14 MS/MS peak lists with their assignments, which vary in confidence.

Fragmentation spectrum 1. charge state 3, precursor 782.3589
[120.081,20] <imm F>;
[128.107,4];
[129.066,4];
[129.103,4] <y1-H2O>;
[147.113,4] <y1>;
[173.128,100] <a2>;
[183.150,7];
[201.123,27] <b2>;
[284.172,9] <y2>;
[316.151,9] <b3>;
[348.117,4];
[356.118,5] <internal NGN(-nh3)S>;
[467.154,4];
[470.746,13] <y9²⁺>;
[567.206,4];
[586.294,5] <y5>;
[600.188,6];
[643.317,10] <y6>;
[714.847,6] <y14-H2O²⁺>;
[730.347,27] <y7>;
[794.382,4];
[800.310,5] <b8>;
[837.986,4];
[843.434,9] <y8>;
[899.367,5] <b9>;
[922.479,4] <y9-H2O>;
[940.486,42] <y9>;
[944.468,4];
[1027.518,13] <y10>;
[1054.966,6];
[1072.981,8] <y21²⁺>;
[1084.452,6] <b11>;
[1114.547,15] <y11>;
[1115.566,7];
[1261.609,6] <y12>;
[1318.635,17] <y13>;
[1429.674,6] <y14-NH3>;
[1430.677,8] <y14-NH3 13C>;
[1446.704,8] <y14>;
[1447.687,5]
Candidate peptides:
  SLDENGN(-nh3)SVQGFSSPLSGSSQHK, unlikely, 35%
  SLDEN(-nh3)GNSVQGFSSPLSGSSQHK, unlikely, 35%
  something unlisted, unlikely, 30%
Localization is not certain.
Observed mass: 2344.055 Da

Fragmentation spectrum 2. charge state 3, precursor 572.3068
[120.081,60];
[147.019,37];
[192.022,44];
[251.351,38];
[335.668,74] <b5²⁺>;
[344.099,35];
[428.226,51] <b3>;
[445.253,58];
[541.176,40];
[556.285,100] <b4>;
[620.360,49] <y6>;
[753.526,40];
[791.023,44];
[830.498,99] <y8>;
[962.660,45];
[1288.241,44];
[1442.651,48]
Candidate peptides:
  (carb)-RDLQNQSPLTVSSVK, possible, 40%
  something unlisted, possible, 60%
Observed mass: 1713.899 Da

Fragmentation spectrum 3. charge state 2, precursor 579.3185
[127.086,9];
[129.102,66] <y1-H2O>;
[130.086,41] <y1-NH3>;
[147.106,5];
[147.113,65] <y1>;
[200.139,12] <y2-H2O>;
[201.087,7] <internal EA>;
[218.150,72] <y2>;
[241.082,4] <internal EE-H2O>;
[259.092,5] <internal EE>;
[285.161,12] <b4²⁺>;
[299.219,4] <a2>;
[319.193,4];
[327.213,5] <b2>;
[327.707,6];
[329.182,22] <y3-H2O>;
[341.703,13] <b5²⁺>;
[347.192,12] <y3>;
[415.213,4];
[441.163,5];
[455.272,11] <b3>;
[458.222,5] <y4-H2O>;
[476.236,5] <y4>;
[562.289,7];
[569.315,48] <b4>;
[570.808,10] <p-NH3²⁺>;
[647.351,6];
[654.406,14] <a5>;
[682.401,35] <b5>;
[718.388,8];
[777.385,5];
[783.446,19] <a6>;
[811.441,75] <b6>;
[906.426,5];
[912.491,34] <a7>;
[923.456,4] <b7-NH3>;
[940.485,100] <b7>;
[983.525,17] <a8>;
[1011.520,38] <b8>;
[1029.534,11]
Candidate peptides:
  (cam)-RLQNLEEAK, likely, 70%
  something unlisted, unlikely, 30%
Observed mass: 1156.622 Da

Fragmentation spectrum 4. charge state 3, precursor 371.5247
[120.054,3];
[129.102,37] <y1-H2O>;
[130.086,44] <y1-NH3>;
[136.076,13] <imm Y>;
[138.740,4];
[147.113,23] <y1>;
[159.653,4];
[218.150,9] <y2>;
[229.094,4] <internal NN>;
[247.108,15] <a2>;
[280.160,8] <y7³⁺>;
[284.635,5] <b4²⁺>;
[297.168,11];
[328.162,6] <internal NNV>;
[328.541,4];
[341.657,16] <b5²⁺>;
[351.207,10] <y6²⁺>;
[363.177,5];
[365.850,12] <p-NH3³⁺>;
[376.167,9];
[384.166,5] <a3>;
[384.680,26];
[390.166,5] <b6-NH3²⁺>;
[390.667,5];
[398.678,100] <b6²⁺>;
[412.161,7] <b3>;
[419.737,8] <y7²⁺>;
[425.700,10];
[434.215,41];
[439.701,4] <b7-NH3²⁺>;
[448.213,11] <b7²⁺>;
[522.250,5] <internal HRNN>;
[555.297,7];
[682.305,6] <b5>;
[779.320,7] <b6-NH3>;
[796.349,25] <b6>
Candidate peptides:
  (pyro)-EYHRNNVAK, likely, 75%
  something unlisted, unlikely, 25%
Observed mass: 1111.552 Da

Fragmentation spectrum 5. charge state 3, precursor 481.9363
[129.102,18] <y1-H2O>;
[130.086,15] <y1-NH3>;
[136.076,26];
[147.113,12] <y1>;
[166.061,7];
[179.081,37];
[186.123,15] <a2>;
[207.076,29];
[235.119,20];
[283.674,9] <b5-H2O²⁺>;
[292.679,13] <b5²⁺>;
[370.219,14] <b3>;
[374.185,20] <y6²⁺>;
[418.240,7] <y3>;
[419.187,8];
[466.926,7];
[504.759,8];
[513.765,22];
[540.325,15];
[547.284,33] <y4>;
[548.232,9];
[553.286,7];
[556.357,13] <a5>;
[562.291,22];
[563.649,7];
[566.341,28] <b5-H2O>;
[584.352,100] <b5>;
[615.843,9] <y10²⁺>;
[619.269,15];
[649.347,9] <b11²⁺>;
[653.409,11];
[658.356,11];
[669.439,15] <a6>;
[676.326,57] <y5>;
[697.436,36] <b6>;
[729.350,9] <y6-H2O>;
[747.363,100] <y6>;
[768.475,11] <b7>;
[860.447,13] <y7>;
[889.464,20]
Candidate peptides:
  (cam)-GVRLTIAEERDK, likely, 75%
  something unlisted, unlikely, 25%
Observed mass: 1442.787 Da

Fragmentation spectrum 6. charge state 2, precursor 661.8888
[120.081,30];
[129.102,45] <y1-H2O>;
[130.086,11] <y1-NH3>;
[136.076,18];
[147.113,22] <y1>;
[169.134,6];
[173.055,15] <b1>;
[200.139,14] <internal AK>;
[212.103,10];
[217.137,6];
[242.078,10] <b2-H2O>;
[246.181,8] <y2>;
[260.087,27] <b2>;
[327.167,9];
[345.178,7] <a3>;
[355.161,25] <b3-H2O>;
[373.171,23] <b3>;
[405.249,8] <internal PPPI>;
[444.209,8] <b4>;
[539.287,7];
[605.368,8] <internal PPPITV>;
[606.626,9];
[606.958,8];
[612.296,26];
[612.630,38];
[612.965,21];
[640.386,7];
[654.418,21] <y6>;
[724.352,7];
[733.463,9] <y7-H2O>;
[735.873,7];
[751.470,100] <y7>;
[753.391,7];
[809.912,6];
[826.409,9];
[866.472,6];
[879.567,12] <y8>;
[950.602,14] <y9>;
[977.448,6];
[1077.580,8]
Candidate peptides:
  (carb)-ESLAKPPPITVK, probable, 90%
Monoisotopic mass: 1321.7606 Da
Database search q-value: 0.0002
Species: Trichoplusia ni
Observed mass: 1321.763 Da

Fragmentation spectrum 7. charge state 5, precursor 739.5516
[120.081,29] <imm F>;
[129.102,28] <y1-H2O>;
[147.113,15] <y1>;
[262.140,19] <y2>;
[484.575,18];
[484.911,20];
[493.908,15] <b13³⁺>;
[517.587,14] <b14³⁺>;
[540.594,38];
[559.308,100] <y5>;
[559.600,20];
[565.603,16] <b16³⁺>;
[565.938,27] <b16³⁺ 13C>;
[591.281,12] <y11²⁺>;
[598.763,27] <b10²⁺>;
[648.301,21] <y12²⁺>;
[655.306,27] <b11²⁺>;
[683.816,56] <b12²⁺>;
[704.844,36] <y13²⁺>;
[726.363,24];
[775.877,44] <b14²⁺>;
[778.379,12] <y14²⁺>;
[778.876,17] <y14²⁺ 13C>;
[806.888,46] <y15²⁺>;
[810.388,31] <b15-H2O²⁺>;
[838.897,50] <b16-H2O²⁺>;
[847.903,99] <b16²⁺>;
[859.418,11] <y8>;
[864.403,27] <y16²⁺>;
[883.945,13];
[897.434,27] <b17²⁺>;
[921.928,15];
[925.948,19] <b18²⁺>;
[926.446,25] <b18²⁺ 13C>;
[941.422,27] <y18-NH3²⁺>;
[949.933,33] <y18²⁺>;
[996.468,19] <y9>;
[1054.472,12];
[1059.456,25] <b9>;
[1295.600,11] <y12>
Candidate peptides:
  SRQDNSAYHHLGLASGVGNDGFLNGQHANDPSLDK with an M+2 precursor, confident, 98%
Monoisotopic mass: 3690.7160 Da
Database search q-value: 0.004
Species: Trichoplusia ni
Observed mass: 3692.722 Da (M+2 peak)

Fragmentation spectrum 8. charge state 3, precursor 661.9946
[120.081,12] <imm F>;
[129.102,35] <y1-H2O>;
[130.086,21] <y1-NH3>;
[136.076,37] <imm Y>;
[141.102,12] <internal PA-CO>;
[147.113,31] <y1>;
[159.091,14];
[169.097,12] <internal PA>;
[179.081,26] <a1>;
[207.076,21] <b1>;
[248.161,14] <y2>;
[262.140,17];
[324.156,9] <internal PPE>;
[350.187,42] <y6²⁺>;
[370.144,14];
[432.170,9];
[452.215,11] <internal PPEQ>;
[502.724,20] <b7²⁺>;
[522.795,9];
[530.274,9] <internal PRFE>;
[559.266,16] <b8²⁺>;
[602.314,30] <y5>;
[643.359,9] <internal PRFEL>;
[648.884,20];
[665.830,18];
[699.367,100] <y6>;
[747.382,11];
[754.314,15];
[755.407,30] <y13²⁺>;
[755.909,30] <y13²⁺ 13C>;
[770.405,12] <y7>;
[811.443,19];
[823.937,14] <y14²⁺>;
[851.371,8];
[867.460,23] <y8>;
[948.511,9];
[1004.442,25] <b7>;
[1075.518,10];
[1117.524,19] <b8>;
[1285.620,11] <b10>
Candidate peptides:
  (carb)-YMHPRFELPAPPEQTK, probable, 85%
  something unlisted, unlikely, 15%
Monoisotopic mass: 1982.9673 Da
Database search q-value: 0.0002
Species: Trichoplusia ni
Observed mass: 1982.962 Da

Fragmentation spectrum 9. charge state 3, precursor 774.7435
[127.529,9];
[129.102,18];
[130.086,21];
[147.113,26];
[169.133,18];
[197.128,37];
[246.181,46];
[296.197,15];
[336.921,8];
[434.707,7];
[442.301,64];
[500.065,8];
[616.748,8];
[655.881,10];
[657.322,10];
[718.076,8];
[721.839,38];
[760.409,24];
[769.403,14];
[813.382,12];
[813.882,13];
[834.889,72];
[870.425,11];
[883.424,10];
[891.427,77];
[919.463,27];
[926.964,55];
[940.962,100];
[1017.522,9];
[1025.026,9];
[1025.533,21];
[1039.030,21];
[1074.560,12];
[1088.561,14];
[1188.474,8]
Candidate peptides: unidentified
Observed mass: 2321.209 Da

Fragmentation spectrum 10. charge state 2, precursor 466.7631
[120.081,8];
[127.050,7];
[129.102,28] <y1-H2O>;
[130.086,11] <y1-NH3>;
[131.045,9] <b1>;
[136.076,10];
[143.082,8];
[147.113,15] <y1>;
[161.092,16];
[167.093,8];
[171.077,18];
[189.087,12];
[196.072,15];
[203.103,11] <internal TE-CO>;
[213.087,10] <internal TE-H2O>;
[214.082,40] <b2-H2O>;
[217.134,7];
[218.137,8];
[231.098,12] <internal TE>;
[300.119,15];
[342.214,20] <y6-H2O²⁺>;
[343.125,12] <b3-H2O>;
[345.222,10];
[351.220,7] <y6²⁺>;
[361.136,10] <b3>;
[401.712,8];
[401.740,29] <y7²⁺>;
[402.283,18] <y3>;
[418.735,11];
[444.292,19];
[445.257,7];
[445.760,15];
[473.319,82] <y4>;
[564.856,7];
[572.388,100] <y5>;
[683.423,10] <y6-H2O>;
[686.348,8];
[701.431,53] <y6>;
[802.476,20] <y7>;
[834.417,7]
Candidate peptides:
  (carb)-STEVAVRK, probable, 90%
Monoisotopic mass: 931.5087 Da
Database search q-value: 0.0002
Observed mass: 931.512 Da

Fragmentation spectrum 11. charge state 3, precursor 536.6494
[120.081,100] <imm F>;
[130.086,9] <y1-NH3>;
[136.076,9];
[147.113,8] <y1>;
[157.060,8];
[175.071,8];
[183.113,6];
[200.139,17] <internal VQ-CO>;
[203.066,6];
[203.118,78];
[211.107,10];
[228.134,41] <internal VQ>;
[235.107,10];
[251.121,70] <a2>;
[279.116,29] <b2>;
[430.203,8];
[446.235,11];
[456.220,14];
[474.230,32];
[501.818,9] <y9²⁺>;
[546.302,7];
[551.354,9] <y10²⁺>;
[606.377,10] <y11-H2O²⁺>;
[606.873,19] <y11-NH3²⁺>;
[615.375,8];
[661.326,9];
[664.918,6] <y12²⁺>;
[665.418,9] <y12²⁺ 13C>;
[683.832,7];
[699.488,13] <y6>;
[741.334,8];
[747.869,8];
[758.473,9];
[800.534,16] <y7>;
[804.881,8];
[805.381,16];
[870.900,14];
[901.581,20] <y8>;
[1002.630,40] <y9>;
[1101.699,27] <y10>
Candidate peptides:
  FMVQVTTTGIRLIK with an M+1 precursor, confident, 99%
Monoisotopic mass: 1605.9276 Da
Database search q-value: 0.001
Species: Trichoplusia ni
Observed mass: 1606.926 Da (M+1 peak)

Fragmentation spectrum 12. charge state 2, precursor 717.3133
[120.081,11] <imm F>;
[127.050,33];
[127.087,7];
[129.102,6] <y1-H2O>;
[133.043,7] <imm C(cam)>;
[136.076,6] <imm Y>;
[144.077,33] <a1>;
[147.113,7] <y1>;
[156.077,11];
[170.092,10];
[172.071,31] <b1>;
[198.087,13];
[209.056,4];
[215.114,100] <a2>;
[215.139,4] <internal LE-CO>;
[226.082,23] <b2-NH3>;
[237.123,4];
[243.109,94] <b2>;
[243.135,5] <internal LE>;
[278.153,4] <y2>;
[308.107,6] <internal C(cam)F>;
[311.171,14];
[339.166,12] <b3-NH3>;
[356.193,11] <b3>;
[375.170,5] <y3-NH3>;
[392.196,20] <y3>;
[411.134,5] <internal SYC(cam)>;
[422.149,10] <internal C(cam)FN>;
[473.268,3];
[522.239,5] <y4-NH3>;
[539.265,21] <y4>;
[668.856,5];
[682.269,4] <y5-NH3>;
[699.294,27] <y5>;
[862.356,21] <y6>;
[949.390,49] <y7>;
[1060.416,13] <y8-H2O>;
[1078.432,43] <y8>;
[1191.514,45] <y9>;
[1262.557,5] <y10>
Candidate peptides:
  (cam)-NALESYC(cam)FNMK, likely, 75%
  something unlisted, unlikely, 25%
Observed mass: 1432.612 Da

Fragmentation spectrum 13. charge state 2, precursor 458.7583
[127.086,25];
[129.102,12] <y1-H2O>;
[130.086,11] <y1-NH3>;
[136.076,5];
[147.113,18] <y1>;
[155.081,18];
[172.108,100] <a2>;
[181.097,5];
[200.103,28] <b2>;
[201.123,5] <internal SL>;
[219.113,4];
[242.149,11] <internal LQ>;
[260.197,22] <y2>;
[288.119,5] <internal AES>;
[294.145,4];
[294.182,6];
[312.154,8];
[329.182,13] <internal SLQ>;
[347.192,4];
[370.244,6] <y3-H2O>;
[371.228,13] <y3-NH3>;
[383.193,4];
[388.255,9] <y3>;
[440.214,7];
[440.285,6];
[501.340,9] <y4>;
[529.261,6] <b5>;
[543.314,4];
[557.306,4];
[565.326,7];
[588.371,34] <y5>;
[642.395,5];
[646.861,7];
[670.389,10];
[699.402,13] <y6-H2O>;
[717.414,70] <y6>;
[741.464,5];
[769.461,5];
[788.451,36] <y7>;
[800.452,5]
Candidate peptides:
  (cam)-AAESLQIK, probable, 85%
  something unlisted, unlikely, 15%
Monoisotopic mass: 915.5025 Da
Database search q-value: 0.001
Species: Trichoplusia ni
Observed mass: 915.502 Da

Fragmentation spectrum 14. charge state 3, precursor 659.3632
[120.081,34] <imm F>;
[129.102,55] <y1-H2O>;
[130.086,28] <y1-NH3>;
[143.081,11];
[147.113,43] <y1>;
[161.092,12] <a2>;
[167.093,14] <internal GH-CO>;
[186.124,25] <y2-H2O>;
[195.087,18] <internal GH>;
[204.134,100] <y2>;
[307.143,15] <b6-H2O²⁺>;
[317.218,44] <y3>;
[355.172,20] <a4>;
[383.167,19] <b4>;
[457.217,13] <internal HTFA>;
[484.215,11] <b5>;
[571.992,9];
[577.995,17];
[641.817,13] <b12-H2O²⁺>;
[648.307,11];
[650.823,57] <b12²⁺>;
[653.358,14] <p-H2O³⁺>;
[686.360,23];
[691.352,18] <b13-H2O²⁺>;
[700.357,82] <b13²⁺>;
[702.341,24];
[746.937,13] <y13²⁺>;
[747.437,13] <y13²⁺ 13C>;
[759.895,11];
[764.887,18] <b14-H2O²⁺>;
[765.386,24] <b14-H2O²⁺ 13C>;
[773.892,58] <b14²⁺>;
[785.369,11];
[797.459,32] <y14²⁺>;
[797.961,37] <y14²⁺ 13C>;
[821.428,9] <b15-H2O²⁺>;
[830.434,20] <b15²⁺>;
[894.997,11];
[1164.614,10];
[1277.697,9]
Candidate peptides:
  STGHTFATRLNNVFIIGK, probable, 90%
Monoisotopic mass: 1975.0639 Da
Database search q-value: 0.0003
Species: Trichoplusia ni
Observed mass: 1975.068 Da

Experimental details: The sample originates from Trichoplusia ni. Recorded for this sample: strain: High Five cells; material: purified recombinant human UBR4/KCMF1/CALM1 complex with copurified insect proteins; extract: HisTrap affinity and size-exclusion purification. Cleaved with trypsin. Mass spectrometer: Orbitrap Exploris 480. Fragmentation method: HCD.